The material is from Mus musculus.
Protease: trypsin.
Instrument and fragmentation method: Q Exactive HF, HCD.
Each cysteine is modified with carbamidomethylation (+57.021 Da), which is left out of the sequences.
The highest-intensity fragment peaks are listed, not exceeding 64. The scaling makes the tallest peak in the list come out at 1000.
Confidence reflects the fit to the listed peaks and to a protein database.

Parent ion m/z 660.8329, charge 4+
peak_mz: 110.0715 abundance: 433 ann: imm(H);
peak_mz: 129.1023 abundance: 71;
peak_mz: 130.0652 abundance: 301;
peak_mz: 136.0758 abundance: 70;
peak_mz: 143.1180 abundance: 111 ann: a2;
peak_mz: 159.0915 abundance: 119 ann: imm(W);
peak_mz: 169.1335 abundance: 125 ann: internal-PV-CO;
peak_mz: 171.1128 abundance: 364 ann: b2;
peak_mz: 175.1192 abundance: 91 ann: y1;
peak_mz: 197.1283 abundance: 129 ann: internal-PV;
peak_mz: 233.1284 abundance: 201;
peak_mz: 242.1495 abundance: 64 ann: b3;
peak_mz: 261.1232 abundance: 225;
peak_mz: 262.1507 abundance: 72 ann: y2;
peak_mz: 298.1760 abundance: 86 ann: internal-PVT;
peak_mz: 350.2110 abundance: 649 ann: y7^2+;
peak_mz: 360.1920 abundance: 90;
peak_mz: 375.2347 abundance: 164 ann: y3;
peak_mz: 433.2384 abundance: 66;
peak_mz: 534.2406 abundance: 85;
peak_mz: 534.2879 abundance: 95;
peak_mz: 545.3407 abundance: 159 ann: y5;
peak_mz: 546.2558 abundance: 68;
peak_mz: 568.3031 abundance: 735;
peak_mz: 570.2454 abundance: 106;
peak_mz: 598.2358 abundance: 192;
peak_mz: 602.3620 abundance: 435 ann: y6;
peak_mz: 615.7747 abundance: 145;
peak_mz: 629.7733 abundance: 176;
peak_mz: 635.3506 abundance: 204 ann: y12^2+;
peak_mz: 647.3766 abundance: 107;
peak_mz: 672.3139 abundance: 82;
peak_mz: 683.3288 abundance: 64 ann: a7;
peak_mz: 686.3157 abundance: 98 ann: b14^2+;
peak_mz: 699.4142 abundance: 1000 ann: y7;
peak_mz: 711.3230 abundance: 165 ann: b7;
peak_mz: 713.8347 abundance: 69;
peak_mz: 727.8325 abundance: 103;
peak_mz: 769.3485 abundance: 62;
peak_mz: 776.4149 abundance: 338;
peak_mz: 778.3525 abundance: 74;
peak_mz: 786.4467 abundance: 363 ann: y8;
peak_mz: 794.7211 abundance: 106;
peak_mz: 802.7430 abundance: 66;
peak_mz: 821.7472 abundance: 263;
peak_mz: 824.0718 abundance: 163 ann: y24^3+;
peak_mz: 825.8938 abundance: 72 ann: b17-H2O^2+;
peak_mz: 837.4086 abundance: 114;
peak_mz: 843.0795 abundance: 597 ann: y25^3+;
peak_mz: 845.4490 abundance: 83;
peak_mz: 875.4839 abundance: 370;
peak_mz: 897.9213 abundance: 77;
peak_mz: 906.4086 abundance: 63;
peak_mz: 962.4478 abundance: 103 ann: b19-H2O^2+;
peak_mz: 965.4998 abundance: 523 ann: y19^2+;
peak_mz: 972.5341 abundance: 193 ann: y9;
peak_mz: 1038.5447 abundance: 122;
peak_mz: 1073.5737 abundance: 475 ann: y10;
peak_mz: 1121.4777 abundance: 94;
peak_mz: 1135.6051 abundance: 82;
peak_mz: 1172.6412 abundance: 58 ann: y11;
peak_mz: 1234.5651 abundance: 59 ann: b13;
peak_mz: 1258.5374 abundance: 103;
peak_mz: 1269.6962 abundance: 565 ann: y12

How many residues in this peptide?
Length: 26 residues.

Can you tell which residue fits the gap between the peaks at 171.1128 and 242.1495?
The interval measures 71.0367 and matches alanine (A), residue mass 71.0371.

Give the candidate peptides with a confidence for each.
1. IGAQM[+15.9949]GHPGSPNAHPVTWSPGGIISR (0.99)
Looks chimeric with: ADPYVEITGTAGK, 2+, precursor 661.34. Ions: y5 433.24, y6 534.29, b5 546.26, y7 647.38, y8 776.41, y9 875.48, y10 1038.54, y11 1135.61